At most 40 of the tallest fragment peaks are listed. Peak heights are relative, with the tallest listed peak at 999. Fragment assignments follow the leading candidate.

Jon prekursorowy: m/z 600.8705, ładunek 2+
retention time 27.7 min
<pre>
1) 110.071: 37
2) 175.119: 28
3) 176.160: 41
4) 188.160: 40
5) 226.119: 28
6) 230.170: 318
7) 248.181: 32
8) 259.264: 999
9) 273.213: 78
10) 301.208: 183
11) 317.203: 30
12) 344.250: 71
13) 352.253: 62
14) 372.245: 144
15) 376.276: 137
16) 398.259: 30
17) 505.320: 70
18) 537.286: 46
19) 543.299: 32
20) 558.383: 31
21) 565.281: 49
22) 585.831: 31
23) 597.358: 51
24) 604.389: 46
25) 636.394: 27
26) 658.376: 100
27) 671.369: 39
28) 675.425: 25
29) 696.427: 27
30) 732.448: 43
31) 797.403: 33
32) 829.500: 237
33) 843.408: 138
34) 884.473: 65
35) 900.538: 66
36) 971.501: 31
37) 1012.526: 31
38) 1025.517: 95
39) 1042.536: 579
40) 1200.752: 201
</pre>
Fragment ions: 376.276 -> y1, 505.320 -> y2, 604.389 -> y3, 675.425 -> y4, 732.448 -> y5, 829.500 -> y6, 900.538 -> y7, 301.208 -> b1, 372.245 -> b2, 597.358 -> b5, 696.427 -> b6, 273.213 -> a1, 344.250 -> a2, 226.119 -> int(APG), 230.170 -> cleaved tag
Best match: [TMT6plex]-AAPGAVEK[TMT6plex]
P(correct): 0.99
Could also be: none found
Mods: a TMT 6/10/11-plex tag on the N-terminus and a TMT 6/10/11-plex tag on K8
Chemical formula: C48[13C]8H95N11[15N]2O15
Calculated mass: 1199.7280 Da
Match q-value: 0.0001
Measured neutral mass: 1199.726 Da
Residues the ladder does not order: none

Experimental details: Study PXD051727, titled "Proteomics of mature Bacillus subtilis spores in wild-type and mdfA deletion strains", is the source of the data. The sample originates from Bacillus subtilis PY79. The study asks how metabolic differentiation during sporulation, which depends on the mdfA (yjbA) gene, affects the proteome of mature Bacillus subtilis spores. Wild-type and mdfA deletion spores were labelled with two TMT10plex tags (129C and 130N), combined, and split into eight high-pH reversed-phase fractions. Sample details: strain: PY79; material: mature spores; extract: high pH reversed-phase peptide fraction; fraction: 3. Cleavage enzyme: trypsin. Spectrometer: Orbitrap Fusion.